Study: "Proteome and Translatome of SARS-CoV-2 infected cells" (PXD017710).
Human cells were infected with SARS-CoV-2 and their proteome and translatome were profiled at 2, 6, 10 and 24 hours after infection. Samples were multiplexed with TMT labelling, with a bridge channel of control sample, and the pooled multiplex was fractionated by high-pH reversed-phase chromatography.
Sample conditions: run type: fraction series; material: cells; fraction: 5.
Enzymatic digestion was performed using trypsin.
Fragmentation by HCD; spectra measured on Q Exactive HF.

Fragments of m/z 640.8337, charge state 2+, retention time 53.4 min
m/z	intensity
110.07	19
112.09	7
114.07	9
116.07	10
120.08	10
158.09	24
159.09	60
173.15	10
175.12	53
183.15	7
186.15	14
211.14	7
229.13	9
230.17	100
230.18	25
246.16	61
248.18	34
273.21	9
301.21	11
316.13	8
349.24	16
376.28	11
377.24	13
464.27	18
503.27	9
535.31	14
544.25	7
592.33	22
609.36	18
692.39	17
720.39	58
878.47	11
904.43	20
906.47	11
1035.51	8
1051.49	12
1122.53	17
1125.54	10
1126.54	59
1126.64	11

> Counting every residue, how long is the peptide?
9 amino acid residues.

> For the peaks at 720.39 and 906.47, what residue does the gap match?
Here the gap is 186.08, a match for tryptophan (W) with its residue mass of 186.08.

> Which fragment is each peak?
- 175.12: y_1 +R
- 246.16: y_2 +A
- 904.43: y_8
- 377.24: b_1 +(+229.16)-F
- 464.27: b_2 +S
- 535.31: b_3 +A
- 592.33: b_4 +G
- 720.39: b_5 +Q
- 906.47: b_6 +W
- 1035.51: b_7 +E
- 158.09: y_1-NH3
- 229.13: y_2-NH3
- 544.25: y_4-NH3
- 349.24: a_1
- 692.39: a_5
- 878.47: a_6
- 316.13: WE internal
- 112.09: immonium R-NH3
- 120.08: immonium F
- 159.09: immonium W
- 230.17: whole tag

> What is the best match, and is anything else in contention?
- (+229.16)-FSAGQWEAR (0.99)

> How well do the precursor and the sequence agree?
Using the theoretical m/z of 640.8329, one obtains an error of +1.3 ppm.